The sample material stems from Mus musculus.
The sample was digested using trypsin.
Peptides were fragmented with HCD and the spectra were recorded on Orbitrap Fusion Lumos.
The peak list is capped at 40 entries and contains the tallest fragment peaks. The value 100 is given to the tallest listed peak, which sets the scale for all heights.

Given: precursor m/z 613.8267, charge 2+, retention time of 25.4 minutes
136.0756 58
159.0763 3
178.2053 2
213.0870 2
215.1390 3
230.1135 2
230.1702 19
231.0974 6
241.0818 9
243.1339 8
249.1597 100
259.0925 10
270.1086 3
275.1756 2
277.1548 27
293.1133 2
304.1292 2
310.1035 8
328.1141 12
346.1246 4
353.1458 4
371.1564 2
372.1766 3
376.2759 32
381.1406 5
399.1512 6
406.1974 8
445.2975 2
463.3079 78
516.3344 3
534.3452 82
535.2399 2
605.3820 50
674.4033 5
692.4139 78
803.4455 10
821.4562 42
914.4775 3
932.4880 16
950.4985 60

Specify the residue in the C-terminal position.
Lysine, written K.

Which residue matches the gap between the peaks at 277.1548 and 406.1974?
Subtraction gives 129.0426, which matches the residue mass of glutamate (E) (129.0426).

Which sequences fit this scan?
1) YIEESAASK[TMT6plex] (prob. 99%)

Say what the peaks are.
a2+: 249.1597
y3+: 534.3452
y2+: 463.3079
y5+: 692.4139
y7+: 950.4985
imm(Y): 136.0756
y4+: 605.3820
y6+: 821.4562
y1+: 376.2759
b2+: 277.1548
cleaved tag: 230.1702
y7-H2O+: 932.4880
internal-EES-H2O: 328.1141
y6-H2O+: 803.4455
internal-EE: 259.0925
internal-EE-H2O: 241.0818
internal-IE: 243.1339
b3+: 406.1974
internal-EE-CO: 231.0974
y5-H2O+: 674.4033
internal-EES: 346.1246
y3-H2O+: 516.3344
internal-IE-CO: 215.1390
internal-SA: 159.0763
internal-IEE: 372.1766
y2-H2O+: 445.2975
b4+: 535.2399
internal-SAA: 230.1135

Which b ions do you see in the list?
b2, b3 and b4.